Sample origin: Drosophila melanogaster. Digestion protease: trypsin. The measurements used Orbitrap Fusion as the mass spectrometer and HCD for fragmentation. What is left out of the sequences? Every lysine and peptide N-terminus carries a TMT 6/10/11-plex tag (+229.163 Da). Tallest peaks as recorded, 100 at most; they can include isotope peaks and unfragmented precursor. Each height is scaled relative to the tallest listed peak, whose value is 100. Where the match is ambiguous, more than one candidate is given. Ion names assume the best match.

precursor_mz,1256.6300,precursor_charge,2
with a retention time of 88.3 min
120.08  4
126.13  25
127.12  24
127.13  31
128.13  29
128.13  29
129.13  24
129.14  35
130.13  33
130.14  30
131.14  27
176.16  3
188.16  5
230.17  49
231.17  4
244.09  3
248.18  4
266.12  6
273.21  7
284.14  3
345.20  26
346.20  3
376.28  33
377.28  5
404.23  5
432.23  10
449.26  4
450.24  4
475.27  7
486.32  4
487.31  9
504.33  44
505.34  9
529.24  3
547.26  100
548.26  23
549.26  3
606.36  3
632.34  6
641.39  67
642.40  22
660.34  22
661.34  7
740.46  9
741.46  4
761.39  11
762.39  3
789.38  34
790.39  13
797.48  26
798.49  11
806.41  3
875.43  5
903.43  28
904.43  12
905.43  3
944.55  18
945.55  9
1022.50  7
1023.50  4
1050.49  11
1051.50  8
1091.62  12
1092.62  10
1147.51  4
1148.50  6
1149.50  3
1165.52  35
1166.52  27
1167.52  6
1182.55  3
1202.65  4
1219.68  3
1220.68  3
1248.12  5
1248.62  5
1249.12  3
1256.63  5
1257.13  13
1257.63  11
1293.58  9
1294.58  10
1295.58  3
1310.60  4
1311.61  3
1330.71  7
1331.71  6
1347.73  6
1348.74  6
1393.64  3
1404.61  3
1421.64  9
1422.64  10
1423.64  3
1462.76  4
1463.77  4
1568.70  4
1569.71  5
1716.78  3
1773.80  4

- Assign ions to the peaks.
  y1 +K 376.28; y2 +Q 504.33; y3 +H 641.39; y4 +V 740.46; y5 +G 797.48; y6 +F 944.55; y7 +F 1091.62; y8 +Q 1219.68; y9 +Q 1347.73; y10 +D 1462.76; b1 +D 345.20; b2 +S 432.23; b3 +D 547.26; b4 +L 660.34; b5 +E 789.38; b6 +N 903.43; b7 +F 1050.49; b8 +D 1165.52; b9 +Q 1293.58; b10 +Q 1421.64; b11 +F 1568.70; y2-H2O 486.32; y2-NH3 487.31; y8-NH3 1202.65; y9-NH3 1330.71; b3-H2O 529.24; b8-H2O 1147.51; b8-NH3 1148.50; b10-NH3 1404.61; a2 404.23; a4 632.34; a5 761.39; a6 875.43; a7 1022.50; a10 1393.64; precursor-NH3(2+) 1248.12; precursor(2+) 1256.63; internal-EN 244.09; internal-HQ 266.12; immonium F 120.08; cleaved tag 230.17; tag reporter 126.13; tag reporter 127.12; tag reporter 127.13; tag reporter 128.13; tag reporter 128.13; tag reporter 129.13; tag reporter 129.14; tag reporter 130.13; tag reporter 130.14; tag reporter 131.14; cleaved tag 13C 231.17; b1 13C 346.20; y1 13C 377.28; y2 13C 505.34; b3 13C 548.26; b3 13C2 549.26; y3 13C 642.40; b4 13C 661.34; y4 13C 741.46; a5 13C 762.39; b5 13C 790.39; y5 13C 798.49; b6 13C 904.43; b6 13C2 905.43; y6 13C 945.55; a7 13C 1023.50; b7 13C 1051.50; y7 13C 1092.62; b8-NH3 13C 1149.50; b8 13C 1166.52; b8 13C2 1167.52; y8 13C 1220.68; precursor-NH3(2+) 13C 1248.62; precursor-NH3(2+) 13C2 1249.12; precursor(2+) 13C 1257.13; precursor(2+) 13C2 1257.63; b9 13C 1294.58; b9 13C2 1295.58; y9-NH3 13C 1331.71; y9 13C 1348.74; b10 13C 1422.64; b10 13C2 1423.64; y10 13C 1463.77; b11 13C 1569.71

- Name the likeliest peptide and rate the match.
  DSDLENFDQQFFGVHQK [0.99]

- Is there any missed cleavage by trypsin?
  There are none.

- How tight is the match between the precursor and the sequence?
  By calculation the m/z is 1256.6291, which means an error of +0.7 ppm.

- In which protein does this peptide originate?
  Fatty acid synthase (FASN1, B7Z001), residues 194 to 210; it is shared, with other genes numbering 1.